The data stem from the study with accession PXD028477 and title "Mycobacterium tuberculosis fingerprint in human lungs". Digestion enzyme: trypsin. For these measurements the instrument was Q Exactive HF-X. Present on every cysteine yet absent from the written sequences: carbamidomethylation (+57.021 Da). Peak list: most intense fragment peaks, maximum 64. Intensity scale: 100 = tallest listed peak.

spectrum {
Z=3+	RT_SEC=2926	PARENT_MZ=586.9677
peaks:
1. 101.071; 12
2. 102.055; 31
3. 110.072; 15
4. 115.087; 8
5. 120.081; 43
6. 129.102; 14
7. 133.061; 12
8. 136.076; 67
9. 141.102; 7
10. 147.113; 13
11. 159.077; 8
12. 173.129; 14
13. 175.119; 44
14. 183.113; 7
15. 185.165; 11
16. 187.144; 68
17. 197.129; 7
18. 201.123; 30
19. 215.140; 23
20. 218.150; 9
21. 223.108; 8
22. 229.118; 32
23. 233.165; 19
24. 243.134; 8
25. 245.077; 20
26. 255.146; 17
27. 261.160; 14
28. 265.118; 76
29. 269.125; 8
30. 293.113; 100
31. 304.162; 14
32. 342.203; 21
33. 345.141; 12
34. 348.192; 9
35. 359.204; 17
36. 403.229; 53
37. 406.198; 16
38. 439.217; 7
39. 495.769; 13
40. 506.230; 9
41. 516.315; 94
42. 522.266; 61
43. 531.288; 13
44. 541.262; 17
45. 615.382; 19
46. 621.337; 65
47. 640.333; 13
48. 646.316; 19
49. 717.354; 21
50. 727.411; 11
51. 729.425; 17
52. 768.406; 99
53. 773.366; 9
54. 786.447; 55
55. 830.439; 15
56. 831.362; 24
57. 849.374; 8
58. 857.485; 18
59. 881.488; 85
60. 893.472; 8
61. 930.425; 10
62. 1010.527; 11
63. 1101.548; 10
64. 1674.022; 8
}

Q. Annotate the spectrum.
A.
175.119 y1
304.162 y2
403.229 y3
516.315 y4
615.382 y5
729.425 y6
786.447 y7
857.485 y8
1101.548 y10
215.140 b2
773.366 b8
197.129 b2-H2O
541.262 b6-H2O
640.333 b7-H2O
187.144 a2
342.203 internal-IVE
345.141 internal-GTDA
102.055 immonium E

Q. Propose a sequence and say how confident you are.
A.
1. TLGTDAVDEAGNVIVER - almost certain
Probable co-eluting peptide: YEIFVYSPR (2+), giving b2 293.113, y3 359.204, b3 406.198, y4 522.266, y5 621.337, y6 768.406, y7 881.488, y8 1010.527